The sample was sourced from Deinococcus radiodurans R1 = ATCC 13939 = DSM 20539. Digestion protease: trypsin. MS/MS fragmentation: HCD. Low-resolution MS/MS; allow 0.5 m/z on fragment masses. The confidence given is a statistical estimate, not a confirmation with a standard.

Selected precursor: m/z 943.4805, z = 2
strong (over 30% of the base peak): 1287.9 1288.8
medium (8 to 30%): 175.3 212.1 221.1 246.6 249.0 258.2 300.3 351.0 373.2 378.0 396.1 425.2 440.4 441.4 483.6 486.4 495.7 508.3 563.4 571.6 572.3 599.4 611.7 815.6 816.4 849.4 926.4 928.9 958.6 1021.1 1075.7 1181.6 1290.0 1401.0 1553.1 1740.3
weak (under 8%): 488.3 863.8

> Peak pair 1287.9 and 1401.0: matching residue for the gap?
Observed 113.1, residue mass 113.1, matched to leucine or isoleucine (L/I).

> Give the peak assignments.
y1 +R	175.3
y4 +AEI	488.3
y7 +PET	815.6
y8 +L	928.9
y9 +F	1075.7
y11 +PD	1287.9
y12 +L	1401.0
b3 +LDA	300.3
b5 +GE	486.4
b6 +L	599.4
b9 +PDF	958.6
a6 or y5-18	571.6
y11 isotope	1288.8

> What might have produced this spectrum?
1) LDAGELPDFLPETAEIR: 0.99

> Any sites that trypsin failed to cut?
No missed cleavages.

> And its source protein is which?
Malate synthase (DR_A0277, Q9RYN3), residues 57 to 73.